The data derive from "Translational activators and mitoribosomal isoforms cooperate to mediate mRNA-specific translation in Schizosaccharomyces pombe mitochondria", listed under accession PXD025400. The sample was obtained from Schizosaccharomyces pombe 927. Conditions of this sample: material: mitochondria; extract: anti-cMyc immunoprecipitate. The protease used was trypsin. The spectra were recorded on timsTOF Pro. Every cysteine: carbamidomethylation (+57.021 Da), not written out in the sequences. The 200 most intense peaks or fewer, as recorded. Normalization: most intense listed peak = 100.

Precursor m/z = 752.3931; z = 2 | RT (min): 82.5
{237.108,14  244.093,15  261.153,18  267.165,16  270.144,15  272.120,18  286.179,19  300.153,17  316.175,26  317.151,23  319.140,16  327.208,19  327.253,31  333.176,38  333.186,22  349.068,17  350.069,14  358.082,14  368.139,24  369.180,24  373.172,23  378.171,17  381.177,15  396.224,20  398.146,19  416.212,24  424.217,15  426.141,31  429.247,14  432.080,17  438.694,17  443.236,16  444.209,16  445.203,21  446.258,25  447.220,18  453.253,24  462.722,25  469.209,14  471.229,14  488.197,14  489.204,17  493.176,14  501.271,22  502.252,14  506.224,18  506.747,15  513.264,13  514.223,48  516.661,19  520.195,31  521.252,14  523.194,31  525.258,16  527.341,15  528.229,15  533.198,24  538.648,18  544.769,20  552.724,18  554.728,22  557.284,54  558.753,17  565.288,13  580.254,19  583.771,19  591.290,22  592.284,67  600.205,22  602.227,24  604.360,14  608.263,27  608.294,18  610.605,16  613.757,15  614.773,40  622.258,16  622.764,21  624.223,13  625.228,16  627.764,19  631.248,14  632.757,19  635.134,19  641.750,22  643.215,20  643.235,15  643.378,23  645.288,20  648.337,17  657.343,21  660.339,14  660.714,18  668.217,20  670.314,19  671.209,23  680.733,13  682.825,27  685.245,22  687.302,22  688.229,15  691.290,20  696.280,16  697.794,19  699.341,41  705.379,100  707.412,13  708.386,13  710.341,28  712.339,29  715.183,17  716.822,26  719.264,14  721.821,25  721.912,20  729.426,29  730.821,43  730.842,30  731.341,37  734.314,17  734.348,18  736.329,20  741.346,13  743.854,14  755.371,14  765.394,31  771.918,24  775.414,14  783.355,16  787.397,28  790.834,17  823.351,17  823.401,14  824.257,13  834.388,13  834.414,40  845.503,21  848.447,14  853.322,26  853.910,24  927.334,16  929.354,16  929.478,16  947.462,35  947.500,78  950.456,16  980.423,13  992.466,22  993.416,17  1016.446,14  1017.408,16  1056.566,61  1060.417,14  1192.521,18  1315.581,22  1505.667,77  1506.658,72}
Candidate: ISDQILEIAMQSR (highly likely, 90%)
Molecular formula: C63H110N18O22S
Calculated monoisotopic mass: 1502.7763 Da
Intensity explained: 12%
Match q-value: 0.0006
Protein: Eukaryotic translation initiation factor 4 gamma (tif471, Q10475)
Species: Schizosaccharomyces pombe
Precursor neutral mass: 1502.772 Da
Order not fixed by the main ion series: I1-Q4, M10-R13
Explained peaks:
mz,ion
416.212,a4
444.209,b4
521.252,y4
557.284,b5
592.284,y5
705.379,y6
834.414,y7
929.478,y8-H2O
947.500,y8